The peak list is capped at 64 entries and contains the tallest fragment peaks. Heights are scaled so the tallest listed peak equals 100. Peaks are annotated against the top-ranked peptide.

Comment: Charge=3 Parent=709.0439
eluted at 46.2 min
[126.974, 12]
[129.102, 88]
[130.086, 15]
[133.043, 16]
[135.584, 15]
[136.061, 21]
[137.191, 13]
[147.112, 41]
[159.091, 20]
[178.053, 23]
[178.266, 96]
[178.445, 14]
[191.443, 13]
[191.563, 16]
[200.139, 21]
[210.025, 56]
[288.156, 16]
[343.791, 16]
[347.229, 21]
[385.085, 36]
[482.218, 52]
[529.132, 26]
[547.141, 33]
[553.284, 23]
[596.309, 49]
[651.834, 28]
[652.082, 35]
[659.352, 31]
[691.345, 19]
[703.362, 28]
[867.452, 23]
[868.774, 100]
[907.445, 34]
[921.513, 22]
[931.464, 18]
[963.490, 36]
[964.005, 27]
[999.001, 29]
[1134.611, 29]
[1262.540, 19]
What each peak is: {"y1-H2O+": 129.102, "y1+": 147.112, "y17++": 963.490, "y18++": 999.001, "y10+": 1134.611, "precursor-NH3+++": 703.362, "b10++": 553.284, "y8+": 921.513, "y3+": 347.229, "b2+": 200.139, "b17-H2O++": 931.464, "immonium C(cam)": 133.043, "y1-NH3+": 130.086}
Hits:
* KAIGVC[+57.0215]PQHNVQFDALTVK | probable
Mods: carbamidomethylation on C6
Chemical formula: C94H153N27O27S
Precursor error: -2.4 ppm
Explained intensity: 31%
Backbone bonds with an ion: 7 of 18
Protein: ATP-binding cassette sub-family A member 6 (Abca6, Q8K441)
Protein positions: 556-574
Protein's organism: Mus musculus

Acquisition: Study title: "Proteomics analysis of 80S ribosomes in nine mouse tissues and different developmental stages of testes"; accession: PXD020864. The analysed material came from Mus musculus. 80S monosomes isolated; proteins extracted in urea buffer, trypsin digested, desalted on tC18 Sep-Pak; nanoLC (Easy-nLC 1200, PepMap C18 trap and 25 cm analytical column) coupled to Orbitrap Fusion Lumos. Sample conditions: material: liver; time: adult; extract: 80S ribosome (monosome) proteins. The proteins were cleaved with trypsin. MS2 spectra: HCD, acquired on Orbitrap Fusion Lumos.